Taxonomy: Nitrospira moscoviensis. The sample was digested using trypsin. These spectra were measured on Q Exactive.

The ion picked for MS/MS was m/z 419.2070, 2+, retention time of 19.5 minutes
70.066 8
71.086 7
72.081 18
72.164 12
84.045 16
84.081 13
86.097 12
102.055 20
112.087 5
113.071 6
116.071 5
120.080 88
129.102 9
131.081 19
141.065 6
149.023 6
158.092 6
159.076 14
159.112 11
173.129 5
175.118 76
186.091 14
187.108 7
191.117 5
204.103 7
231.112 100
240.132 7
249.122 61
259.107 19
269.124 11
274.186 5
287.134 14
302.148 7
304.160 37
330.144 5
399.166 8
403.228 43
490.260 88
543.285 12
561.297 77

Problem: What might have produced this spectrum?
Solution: EFASVER
Confidence: high, 99%

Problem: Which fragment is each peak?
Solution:
imm V 72.081
imm E-18 84.045
a1 102.055
imm R-17 112.087
imm F 120.080
internal-AS-28 131.081
internal-AS-18 141.065
y1-17 158.092
internal-AS 159.076
internal-SV-28 159.112
y1 175.118
internal-SV 187.108
a2 249.122
b2-18 259.107
y2-17 287.134
y2 304.160
b3-18 330.144
y3 403.228
y4 490.260
y5-18 543.285
y5 561.297

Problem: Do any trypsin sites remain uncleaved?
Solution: No missed sites.